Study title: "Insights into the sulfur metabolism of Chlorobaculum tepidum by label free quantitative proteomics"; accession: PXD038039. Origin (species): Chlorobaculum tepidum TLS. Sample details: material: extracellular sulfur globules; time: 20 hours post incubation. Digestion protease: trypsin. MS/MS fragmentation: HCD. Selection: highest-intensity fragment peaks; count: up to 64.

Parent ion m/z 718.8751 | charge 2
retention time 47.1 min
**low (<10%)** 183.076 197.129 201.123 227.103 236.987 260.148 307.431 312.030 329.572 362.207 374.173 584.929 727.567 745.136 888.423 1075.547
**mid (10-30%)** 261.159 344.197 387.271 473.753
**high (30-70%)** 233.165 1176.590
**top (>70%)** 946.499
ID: FLTEPEFADLVR
Confidence: fairly confident
Elemental formula: C67H101N15O20
Theoretical neutral mass: 1435.7347 Da
Mass error: +0.6 ppm
Matched intensity: 78%
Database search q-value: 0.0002
Protein's organism: Chlorobaculum tepidum
Neutral mass: 1435.736 Da
Order not shown by the fragments: F1-L2, P5-D9, L10-R12
Fragment ions: 387.271 = y3, 946.499 = y8, 473.753 = y8^2, 1075.547 = y9, 1176.590 = y10, 261.159 = b2, 362.207 = b3, 344.197 = b3-18, 233.165 = a2, 227.103 = internal-EP, 374.173 = internal-PEF